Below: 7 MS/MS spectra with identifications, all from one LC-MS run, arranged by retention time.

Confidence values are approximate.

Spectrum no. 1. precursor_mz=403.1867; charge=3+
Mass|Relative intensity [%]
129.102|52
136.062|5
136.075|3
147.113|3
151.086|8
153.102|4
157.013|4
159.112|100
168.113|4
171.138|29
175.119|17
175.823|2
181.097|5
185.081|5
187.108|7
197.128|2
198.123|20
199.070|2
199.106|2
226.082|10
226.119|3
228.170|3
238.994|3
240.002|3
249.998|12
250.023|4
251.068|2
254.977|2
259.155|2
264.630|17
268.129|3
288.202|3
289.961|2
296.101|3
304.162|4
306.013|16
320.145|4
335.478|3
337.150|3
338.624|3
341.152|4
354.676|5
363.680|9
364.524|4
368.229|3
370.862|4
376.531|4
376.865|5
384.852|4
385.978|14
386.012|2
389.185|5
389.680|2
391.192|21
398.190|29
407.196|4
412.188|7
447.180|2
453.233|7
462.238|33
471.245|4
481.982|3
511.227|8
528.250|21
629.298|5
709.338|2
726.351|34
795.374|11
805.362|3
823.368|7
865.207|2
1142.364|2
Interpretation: SVKS[+79.9663]PTHSER (high)
Calculated mass: 1206.5394 Da | Precursor mass error: -0.9 ppm
Ions assigned: {"175.119": "y(1)", "304.162": "y(2)", "391.192": "y(3)", "528.250": "y(4)", "264.630": "y(4)^2+", "629.298": "y(5)", "726.351": "y(6)", "363.680": "y(6)^2+", "447.180": "y(7)^2+", "511.227": "y(8)^2+", "341.152": "y(8)^3+", "187.108": "b(2)", "354.676": "y(6)-H2O^2+", "795.374": "y(7)-H3PO4", "398.190": "y(7)-H3PO4^2+", "462.238": "y(8)-H3PO4^2+", "159.112": "a(2)", "181.097": "PT-H2O internal", "199.106": "PT internal", "228.170": "VK internal", "296.101": "KS[+79.9663] internal"}

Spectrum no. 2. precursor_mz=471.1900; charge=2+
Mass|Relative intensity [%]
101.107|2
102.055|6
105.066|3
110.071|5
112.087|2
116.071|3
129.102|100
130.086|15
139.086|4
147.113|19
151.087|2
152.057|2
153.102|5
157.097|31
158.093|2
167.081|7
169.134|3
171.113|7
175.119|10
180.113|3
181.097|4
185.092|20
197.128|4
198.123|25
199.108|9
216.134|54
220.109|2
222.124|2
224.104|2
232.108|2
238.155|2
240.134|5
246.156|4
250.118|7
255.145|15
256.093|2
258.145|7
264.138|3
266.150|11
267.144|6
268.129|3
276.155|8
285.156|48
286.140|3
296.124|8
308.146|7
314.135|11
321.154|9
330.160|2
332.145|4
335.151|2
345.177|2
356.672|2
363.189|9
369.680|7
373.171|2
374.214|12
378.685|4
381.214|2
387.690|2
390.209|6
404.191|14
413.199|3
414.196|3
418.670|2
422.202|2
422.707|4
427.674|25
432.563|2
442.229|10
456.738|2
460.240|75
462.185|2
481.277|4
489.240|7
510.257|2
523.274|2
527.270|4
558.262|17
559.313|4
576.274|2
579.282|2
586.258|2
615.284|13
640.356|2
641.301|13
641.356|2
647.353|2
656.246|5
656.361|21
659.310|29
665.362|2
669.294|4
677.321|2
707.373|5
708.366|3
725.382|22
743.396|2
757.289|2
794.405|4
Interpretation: SPTS[+79.9663]DQAR (high)
Calculated mass: 940.3651 Da | Precursor mass error: +0.3 ppm
Ions assigned: {"175.119": "y(1)", "246.156": "y(2)", "374.214": "y(3)", "489.240": "y(4)", "656.246": "y(5)", "757.289": "y(6)", "427.674": "y(7)^2+", "185.092": "b(2)", "286.140": "b(3)", "158.093": "y(1)-NH3", "558.262": "y(5)-H3PO4", "659.310": "y(6)-H3PO4", "330.160": "y(6)-H3PO4^2+", "378.685": "y(7)-H3PO4^2+", "418.670": "y(7)-H2O^2+", "167.081": "b(2)-H2O", "268.129": "b(3)-H2O", "157.097": "a(2)", "258.145": "a(3)", "422.202": "precursor-H3PO4^2+", "462.185": "precursor-H2O^2+", "112.087": "Imm-R-NH3"}

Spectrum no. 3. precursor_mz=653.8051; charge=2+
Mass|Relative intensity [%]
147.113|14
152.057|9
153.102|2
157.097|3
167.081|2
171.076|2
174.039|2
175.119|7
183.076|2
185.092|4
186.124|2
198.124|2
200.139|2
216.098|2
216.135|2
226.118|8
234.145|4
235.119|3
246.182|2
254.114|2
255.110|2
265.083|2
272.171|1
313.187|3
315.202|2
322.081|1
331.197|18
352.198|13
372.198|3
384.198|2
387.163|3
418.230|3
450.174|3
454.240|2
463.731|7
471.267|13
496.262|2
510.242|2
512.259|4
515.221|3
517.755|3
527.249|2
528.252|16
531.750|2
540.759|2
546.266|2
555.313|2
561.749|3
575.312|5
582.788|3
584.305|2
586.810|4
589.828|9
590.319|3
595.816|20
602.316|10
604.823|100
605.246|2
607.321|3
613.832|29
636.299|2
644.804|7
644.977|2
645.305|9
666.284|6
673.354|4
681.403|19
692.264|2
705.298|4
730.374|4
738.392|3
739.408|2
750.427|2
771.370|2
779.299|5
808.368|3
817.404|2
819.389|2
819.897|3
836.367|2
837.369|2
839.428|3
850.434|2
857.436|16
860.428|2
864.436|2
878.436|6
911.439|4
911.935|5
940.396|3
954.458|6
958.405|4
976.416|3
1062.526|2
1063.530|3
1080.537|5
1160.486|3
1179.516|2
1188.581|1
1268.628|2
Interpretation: KGPS[+79.9663]PSAPSSPSK (high)
Calculated mass: 1305.5966 Da | Precursor mass error: -0.7 ppm
Ions assigned: {"147.113": "y(1)", "234.145": "y(2)", "331.197": "y(3)", "418.230": "y(4)", "602.316": "y(6)", "673.354": "y(7)", "857.436": "y(9)", "186.124": "b(2)", "450.174": "b(4)", "705.298": "b(7)", "976.416": "b(10)", "216.135": "y(2)-H2O", "313.187": "y(3)-H2O", "584.305": "y(6)-H2O", "839.428": "y(9)-H2O", "463.731": "y(10)-H3PO4^2+", "512.259": "y(11)-H3PO4^2+", "1080.537": "y(12)-H3PO4", "352.198": "b(4)-H3PO4", "607.321": "b(7)-H3PO4", "878.436": "b(10)-H3PO4", "958.405": "b(10)-H2O", "1062.526": "b(12)-H3PO4", "604.823": "precursor-H3PO4^2+", "644.804": "precursor-H2O^2+", "157.097": "PS-CO internal", "167.081": "PS-H2O internal", "185.092": "PS internal", "322.081": "GPS[+79.9663] internal", "527.249": "PSAPSS internal", "645.305": "precursor-H2O^2+ 13C", "1063.530": "b(12)-H3PO4 13C"}

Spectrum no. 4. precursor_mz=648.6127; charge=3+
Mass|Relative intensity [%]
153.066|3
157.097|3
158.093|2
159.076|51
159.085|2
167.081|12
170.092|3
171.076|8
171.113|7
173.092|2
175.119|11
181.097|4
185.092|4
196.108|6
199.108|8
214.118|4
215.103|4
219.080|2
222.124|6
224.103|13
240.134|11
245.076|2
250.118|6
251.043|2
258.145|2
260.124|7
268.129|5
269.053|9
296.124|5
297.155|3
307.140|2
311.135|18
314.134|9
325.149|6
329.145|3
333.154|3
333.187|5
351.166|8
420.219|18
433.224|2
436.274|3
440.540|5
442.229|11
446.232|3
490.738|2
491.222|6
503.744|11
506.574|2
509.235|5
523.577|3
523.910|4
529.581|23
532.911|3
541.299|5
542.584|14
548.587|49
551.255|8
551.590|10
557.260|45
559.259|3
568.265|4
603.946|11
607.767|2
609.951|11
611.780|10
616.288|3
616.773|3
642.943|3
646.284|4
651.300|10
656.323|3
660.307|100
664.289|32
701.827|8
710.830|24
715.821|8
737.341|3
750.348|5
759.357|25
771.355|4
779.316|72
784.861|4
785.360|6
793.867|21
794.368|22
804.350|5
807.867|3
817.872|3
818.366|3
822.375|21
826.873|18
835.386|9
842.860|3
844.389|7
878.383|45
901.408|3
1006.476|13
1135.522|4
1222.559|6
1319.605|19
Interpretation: SATS[+79.9663]PTPSEKVDDESSAR (high)
Calculated mass: 1942.8157 Da | Precursor mass error: +0.3 ppm
Ions assigned: {"175.119": "y(1)", "333.187": "y(3)", "420.219": "y(4)", "664.289": "y(6)", "779.316": "y(7)", "878.383": "y(8)", "1006.476": "y(9)", "503.744": "y(9)^2+", "1135.522": "y(10)", "568.265": "y(10)^2+", "1222.559": "y(11)", "611.780": "y(11)^2+", "1319.605": "y(12)", "660.307": "y(12)^2+", "710.830": "y(13)^2+", "759.357": "y(14)^2+", "842.860": "y(15)^2+", "159.076": "b(2)", "260.124": "b(3)", "158.093": "y(1)-NH3", "646.284": "y(6)-H2O", "559.259": "y(10)-H2O^2+", "651.300": "y(12)-H2O^2+", "701.827": "y(13)-H2O^2+", "750.348": "y(14)-H2O^2+", "793.867": "y(15)-H3PO4^2+", "844.389": "y(16)-H3PO4^2+", "329.145": "b(4)-H3PO4", "157.097": "PS-CO internal", "167.081": "PS-H2O internal", "171.113": "PT-CO internal", "173.092": "AT internal", "181.097": "PT-H2O internal", "185.092": "PS internal", "199.108": "PT internal", "215.103": "VD internal", "240.134": "EK-H2O internal", "245.076": "DE internal", "251.043": "TS[+79.9663]-H2O internal", "258.145": "EK internal", "269.053": "TS[+79.9663] internal", "296.124": "PSE-H2O internal", "314.134": "PSE internal", "442.229": "PSEK internal", "541.299": "PSEKV internal", "656.323": "PSEKVD internal", "794.368": "y(15)-H3PO4^2+ 13C"}

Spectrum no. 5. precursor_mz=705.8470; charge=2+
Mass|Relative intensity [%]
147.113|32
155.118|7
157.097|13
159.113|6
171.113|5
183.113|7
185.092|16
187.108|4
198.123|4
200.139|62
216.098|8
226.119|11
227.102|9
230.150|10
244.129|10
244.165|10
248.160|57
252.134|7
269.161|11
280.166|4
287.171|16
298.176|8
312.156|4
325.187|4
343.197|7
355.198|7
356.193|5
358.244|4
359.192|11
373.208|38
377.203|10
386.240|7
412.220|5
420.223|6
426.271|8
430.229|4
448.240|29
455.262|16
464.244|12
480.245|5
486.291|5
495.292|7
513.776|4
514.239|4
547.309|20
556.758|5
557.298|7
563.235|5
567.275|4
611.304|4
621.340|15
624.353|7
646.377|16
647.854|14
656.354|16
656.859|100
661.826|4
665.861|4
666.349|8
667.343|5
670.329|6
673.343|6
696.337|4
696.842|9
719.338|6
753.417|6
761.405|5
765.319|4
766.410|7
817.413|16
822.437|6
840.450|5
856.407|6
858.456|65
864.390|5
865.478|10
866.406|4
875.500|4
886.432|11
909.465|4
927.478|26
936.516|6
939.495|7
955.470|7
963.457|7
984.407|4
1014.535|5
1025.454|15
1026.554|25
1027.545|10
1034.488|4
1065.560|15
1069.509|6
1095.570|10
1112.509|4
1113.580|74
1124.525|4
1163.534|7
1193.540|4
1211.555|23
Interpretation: AKSVS[+79.9663]PDVVAETK (high)
Calculated mass: 1409.6803 Da | Precursor mass error: -0.6 ppm
Ions assigned: {"147.113": "y(1)", "248.160": "y(2)", "377.203": "y(3)", "448.240": "y(4)", "547.309": "y(5)", "646.377": "y(6)", "761.405": "y(7)", "858.456": "y(8)", "1025.454": "y(9)", "1124.525": "y(10)", "1211.555": "y(11)", "670.329": "y(12)^2+", "200.139": "b(2)", "287.171": "b(3)", "386.240": "b(4)", "765.319": "b(7)", "864.390": "b(8)", "963.457": "b(9)", "1034.488": "b(10)", "1163.534": "b(11)", "230.150": "y(2)-H2O", "359.192": "y(3)-H2O", "430.229": "y(4)-H2O", "840.450": "y(8)-H2O", "927.478": "y(9)-H3PO4", "464.244": "y(9)-H3PO4^2+", "1026.554": "y(10)-H3PO4", "513.776": "y(10)-H3PO4^2+", "1113.580": "y(11)-H3PO4", "1193.540": "y(11)-H2O", "557.298": "y(11)-H3PO4^2+", "621.340": "y(12)-H3PO4^2+", "183.113": "b(2)-NH3", "269.161": "b(3)-H2O", "455.262": "b(5)-H3PO4", "667.343": "b(7)-H3PO4", "766.410": "b(8)-H3PO4", "865.478": "b(9)-H3PO4", "936.516": "b(10)-H3PO4", "1065.560": "b(11)-H3PO4", "358.244": "a(4)", "656.859": "precursor-H3PO4^2+", "696.842": "precursor-H2O^2+", "159.113": "SV-CO internal", "171.113": "VA internal", "187.108": "SV internal", "312.156": "PDV internal", "611.304": "PDVVAE internal"}

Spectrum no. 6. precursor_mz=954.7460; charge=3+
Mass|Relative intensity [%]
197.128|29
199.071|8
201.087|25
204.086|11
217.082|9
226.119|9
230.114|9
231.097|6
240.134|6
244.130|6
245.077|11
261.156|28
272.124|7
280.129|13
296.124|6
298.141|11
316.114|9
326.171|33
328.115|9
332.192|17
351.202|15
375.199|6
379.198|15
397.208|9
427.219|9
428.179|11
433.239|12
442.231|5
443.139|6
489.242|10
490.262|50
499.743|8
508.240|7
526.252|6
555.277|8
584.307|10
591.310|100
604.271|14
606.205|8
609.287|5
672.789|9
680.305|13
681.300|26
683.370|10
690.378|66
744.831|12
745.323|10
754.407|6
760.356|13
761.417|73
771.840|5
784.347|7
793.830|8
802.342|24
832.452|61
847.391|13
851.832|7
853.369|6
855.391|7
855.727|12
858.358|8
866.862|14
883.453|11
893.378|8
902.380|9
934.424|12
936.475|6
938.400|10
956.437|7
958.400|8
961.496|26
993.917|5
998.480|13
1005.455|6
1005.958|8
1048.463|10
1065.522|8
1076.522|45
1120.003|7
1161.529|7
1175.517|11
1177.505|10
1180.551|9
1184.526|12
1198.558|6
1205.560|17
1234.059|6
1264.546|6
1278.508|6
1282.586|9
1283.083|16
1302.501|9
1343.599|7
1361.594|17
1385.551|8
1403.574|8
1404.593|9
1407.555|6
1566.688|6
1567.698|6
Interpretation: EAPVETQKAEDYS[+79.9663]EEDEAAVTGTANK (high)
Calculated mass: 2861.2128 Da | Precursor mass error: +1.2 ppm
Ions assigned: {"261.156": "y(2)", "332.192": "y(3)", "433.239": "y(4)", "490.262": "y(5)", "591.310": "y(6)", "690.378": "y(7)", "761.417": "y(8)", "832.452": "y(9)", "961.496": "y(10)", "1076.522": "y(11)", "1205.560": "y(12)", "201.087": "b(2)", "298.141": "b(3)", "397.208": "b(4)", "526.252": "b(5)", "883.453": "b(8)", "442.231": "b(8)^2+", "1198.558": "b(11)", "244.130": "y(2)-NH3", "1566.688": "y(15)-H3PO4", "1005.455": "y(19)-H3PO4^2+", "1120.003": "y(21)-H3PO4^2+", "1184.526": "y(22)-H3PO4^2+", "1234.059": "y(23)-H3PO4^2+", "1282.586": "y(24)-H3PO4^2+", "280.129": "b(3)-H2O", "379.198": "b(4)-H2O", "508.240": "b(5)-H2O", "609.287": "b(6)-H2O", "936.475": "b(9)-H2O", "1065.522": "b(10)-H2O", "1180.551": "b(11)-H2O", "902.380": "b(16)-H3PO4^2+", "197.128": "PV internal", "217.082": "ED-CO internal", "230.114": "TQ internal", "231.097": "ET internal", "245.077": "ED internal", "272.124": "EAA internal", "316.114": "AED internal", "326.171": "PVE internal", "427.219": "PVET internal", "555.277": "PVETQ internal", "683.370": "PVETQK internal", "1005.958": "y(19)-H3PO4^2+ 13C", "1283.083": "y(24)-H3PO4^2+ 13C", "1567.698": "y(15)-H3PO4 13C"}

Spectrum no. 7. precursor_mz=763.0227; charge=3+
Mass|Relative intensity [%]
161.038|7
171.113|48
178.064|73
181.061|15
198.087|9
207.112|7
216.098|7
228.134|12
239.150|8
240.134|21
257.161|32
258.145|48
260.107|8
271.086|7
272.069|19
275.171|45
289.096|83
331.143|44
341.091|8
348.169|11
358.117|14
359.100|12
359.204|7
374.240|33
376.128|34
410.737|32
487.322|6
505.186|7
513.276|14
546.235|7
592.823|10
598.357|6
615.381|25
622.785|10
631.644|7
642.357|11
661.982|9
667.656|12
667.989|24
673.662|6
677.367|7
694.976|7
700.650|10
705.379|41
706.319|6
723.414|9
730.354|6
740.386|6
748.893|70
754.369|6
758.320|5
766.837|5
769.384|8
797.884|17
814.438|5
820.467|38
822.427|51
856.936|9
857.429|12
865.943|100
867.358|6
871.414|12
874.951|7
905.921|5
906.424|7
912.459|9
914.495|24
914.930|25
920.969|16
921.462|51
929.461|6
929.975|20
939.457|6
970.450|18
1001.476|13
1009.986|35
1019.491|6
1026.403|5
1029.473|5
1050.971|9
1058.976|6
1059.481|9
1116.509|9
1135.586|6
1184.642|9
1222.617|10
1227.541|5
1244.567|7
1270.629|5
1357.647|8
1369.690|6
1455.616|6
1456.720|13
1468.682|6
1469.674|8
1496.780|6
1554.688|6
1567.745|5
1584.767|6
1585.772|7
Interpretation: AVC[+57.0215]QSFSGS[+79.9663]VNRPSDQIVQK (high)
Calculated mass: 2286.0464 Da | Precursor mass error: -0.1 ppm
Ions assigned: {"275.171": "y(2)", "374.240": "y(3)", "487.322": "y(4)", "615.381": "y(5)", "914.495": "y(8)", "1184.642": "y(10)", "592.823": "y(10)^2+", "642.357": "y(11)^2+", "754.369": "y(13)^2+", "797.884": "y(14)^2+", "871.414": "y(15)^2+", "914.930": "y(16)^2+", "1058.976": "y(18)^2+", "706.319": "y(18)^3+", "171.113": "b(2)", "331.143": "b(3)", "546.235": "b(5)", "257.161": "y(2)-H2O", "258.145": "y(2)-NH3", "598.357": "y(5)-NH3", "705.379": "y(13)-H3PO4^2+", "1496.780": "y(14)-H3PO4", "748.893": "y(14)-H3PO4^2+", "822.427": "y(15)-H3PO4^2+", "865.943": "y(16)-H3PO4^2+", "905.921": "y(16)-H2O^2+", "906.424": "y(16)-NH3^2+", "929.975": "y(17)-H3PO4^2+", "970.450": "y(17)-NH3^2+", "1009.986": "y(18)-H3PO4^2+", "730.354": "precursor-H3PO4^3+", "198.087": "QS-H2O internal", "216.098": "QS internal", "228.134": "VQ internal", "260.107": "VC[+57.0215] internal", "289.096": "C[+57.0215]Q internal", "358.117": "C[+57.0215]QS-H2O internal", "376.128": "C[+57.0215]QS internal", "1059.481": "y(18)^2+ 13C"}

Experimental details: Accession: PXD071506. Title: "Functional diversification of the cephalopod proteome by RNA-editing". The study's record names Homo sapiens and Doryteuthis pealeii. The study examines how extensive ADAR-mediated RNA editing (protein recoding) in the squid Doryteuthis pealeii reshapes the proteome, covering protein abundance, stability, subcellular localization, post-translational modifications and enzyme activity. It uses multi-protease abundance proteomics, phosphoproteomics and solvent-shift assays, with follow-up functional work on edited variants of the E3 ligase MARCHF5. The protease here was trypsin. Fragmentation: HCD; instrument: Orbitrap Exploris 480.